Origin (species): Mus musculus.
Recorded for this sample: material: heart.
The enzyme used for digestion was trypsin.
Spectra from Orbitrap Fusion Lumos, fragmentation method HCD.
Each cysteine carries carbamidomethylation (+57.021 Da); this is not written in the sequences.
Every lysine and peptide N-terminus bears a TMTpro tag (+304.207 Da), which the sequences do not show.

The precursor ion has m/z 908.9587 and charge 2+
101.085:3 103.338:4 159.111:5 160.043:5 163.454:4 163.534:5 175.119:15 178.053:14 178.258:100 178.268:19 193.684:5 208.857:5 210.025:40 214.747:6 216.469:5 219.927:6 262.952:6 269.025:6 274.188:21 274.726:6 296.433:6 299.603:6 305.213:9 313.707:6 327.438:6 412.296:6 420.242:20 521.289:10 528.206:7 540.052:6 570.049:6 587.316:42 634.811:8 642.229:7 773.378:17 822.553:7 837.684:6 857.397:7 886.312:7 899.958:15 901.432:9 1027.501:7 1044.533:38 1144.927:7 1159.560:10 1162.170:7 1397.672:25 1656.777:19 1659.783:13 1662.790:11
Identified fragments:
y1 175.119
y2 274.188
y5 587.316
y9 1044.533
y10 1159.560
y12 1397.672
b1 420.242
b2 521.289
b4 773.378
b5 901.432
y9-NH3 1027.501
p-H2O²⁺ 899.958
whole tag 305.213
Candidate sequences:
* DTHDQLSEPSEVR - near certain
PTMs: only the fixed ones; Elemental formula: C69[13C]7H122N20[15N]2O29; Theoretical neutral mass: 1815.8924 Da; Intensity explained: 38%; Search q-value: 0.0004; Protein's organism: Mus musculus